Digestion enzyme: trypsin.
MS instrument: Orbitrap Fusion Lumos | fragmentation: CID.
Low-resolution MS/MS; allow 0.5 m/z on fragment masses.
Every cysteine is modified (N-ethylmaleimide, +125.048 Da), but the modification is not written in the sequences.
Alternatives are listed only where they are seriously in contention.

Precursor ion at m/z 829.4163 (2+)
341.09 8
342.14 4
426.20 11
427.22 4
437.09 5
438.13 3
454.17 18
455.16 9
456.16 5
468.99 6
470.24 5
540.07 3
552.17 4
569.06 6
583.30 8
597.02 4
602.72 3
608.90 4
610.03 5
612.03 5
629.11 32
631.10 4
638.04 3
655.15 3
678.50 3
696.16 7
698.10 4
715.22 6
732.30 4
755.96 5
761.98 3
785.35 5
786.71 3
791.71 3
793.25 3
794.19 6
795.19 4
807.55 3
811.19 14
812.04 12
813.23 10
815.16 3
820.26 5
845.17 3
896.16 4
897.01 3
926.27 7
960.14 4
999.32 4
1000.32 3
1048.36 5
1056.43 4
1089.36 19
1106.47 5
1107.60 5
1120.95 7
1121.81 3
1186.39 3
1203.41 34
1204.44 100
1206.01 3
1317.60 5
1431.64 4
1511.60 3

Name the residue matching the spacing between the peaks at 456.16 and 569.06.
Here the gap is 112.90, a match for leucine or isoleucine (L/I) with its residue mass of 113.08.

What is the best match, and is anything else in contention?
NLDLIYLDTGAMYR, probability 98%

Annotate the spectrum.
468.99 (y3 +MYR), 540.07 (y4 +A), 597.02 (y5 +G), 698.10 (y6 +T), 813.23 (y7 +D), 926.27 (y8 +L), 1089.36 (y9 +Y), 456.16 (b4), 569.06 (b5 +I), 732.30 (b6 +Y), 552.17 (b5-NH3), 715.22 (b6-NH3), 820.26 (parent-H2O^2+)

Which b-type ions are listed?
b4, b5 and b6.